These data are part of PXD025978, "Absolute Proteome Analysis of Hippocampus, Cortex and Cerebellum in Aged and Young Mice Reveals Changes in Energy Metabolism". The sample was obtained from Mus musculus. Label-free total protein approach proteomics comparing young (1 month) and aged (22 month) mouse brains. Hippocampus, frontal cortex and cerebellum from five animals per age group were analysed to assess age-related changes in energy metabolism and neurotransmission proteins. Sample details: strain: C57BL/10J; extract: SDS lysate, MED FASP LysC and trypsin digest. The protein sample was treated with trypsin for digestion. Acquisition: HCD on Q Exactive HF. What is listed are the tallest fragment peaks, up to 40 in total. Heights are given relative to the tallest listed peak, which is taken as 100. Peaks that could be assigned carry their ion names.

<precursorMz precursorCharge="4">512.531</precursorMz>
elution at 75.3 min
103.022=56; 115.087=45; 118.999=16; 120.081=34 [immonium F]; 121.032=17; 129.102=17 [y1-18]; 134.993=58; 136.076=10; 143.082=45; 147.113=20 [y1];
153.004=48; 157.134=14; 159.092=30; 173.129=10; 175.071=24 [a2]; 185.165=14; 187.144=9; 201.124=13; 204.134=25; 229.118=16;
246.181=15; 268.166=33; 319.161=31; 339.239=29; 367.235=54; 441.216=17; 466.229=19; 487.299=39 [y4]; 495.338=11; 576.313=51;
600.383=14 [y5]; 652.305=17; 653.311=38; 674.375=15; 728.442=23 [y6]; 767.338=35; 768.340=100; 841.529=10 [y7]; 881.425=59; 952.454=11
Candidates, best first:
- DSSGRQLSEVFIQLPSRK 90%
Chemical formula: C88H147N27O29 | Monoisotopic mass: 2046.0858 Da | Backbone bonds with an ion: 5 of 17 | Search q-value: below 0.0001